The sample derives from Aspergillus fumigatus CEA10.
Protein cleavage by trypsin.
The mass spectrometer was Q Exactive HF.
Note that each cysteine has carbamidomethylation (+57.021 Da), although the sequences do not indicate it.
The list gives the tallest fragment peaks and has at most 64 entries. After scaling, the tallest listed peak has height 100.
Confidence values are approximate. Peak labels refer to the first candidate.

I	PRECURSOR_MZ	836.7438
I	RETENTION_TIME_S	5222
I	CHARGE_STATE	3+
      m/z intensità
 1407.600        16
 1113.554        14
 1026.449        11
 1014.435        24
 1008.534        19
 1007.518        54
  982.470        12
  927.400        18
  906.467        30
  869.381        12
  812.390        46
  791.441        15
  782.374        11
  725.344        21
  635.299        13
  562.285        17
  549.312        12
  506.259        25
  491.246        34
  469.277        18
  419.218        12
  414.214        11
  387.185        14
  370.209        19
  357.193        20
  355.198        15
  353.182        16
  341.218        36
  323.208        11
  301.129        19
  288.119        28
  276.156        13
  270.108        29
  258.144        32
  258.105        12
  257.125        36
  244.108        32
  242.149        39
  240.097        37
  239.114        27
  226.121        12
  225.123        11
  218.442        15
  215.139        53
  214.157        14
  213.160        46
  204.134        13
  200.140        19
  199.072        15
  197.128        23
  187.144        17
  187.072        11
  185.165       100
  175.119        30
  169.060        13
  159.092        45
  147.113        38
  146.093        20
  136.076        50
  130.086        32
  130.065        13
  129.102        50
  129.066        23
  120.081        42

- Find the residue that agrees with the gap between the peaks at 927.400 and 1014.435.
  gap=87.035; residue=serine (S); residue mass=87.032

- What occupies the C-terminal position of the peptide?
  Lysine [K].

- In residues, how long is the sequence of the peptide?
  Residue count: 21.

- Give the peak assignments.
  y1+	147.113
y2+	276.156
y4+	491.246
y5+	562.285
y6+	725.344
y7+	812.390
y8+	927.400
y9+	1014.435
y12+	1407.600
b2+	213.160
b3+	341.218
b4+	469.277
y1-H2O+	129.102
y1-NH3+	130.086
y2-H2O+	258.144
y3-NH3+	387.185
b3-H2O+	323.208
a2+	185.165
int(LGW)	357.193
int(LQQ)	370.209
int(LYH)	414.214
immonium Y	136.076
immonium W	159.092

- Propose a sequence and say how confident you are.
  VLQQLGWLYHQQSN(+0.98)SYASQEK, probability 99%